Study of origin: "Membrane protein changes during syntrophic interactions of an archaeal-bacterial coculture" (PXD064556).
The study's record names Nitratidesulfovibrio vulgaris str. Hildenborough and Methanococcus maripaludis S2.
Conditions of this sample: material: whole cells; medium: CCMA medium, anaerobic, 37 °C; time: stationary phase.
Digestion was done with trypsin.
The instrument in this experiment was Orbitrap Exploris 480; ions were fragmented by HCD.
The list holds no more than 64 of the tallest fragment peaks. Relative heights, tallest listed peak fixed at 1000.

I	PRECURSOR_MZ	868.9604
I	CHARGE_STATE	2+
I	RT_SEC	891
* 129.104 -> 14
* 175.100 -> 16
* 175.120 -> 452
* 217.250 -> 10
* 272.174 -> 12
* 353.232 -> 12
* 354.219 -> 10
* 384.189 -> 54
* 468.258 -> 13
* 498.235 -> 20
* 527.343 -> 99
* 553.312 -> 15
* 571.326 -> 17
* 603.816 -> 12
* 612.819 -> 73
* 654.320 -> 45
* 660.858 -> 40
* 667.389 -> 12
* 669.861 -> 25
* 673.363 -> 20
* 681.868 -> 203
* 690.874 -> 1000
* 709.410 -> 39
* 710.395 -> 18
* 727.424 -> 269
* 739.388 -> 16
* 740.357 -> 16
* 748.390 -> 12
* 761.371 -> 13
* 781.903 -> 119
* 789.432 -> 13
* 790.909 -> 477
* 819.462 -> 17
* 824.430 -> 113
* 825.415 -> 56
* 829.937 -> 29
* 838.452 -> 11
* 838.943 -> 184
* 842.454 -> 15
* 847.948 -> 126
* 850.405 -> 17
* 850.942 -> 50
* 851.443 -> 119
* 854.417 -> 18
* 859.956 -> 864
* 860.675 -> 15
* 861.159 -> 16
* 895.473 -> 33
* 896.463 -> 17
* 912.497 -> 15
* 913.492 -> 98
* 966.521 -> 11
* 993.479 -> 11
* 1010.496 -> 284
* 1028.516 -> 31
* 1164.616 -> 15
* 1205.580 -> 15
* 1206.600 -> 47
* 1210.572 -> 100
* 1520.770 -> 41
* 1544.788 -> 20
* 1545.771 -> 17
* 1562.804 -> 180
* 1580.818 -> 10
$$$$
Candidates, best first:
1) AGLDPVRDADAEPVRR (99%)
PTMs: none; Elemental formula: C72H121N25O25; Theoretical neutral mass: 1735.8965 Da; Share of listed intensity explained: 71%; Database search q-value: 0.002; Protein match: Peptidyl-prolyl cis-trans isomerase domain protein (DVU_1901, Q72AT9); Species: Nitratidesulfovibrio vulgaris; Neutral mass: 1735.906 Da
Annotated peaks: 175.120 (y1), 527.343 (y4), 727.424 (y6), 842.454 (y7), 913.492 (y8), 1028.516 (y9), 690.874 (y12 2+), 748.390 (y13 2+), 709.410 (b7), 824.430 (b8), 895.473 (b9), 1010.496 (b10), 1210.572 (b12), 654.320 (b13 2+), 1562.804 (b15), 781.903 (b15 2+), 710.395 (y6-NH3), 896.463 (y8-NH3), 681.868 (y12-H2O 2+), 739.388 (y13-H2O 2+), 993.479 (b10-NH3), 1544.788 (b15-H2O), 1545.771 (b15-NH3), 859.956 (precursor-H2O 2+), 353.232 (internal PVR), 468.258 (internal DPVR)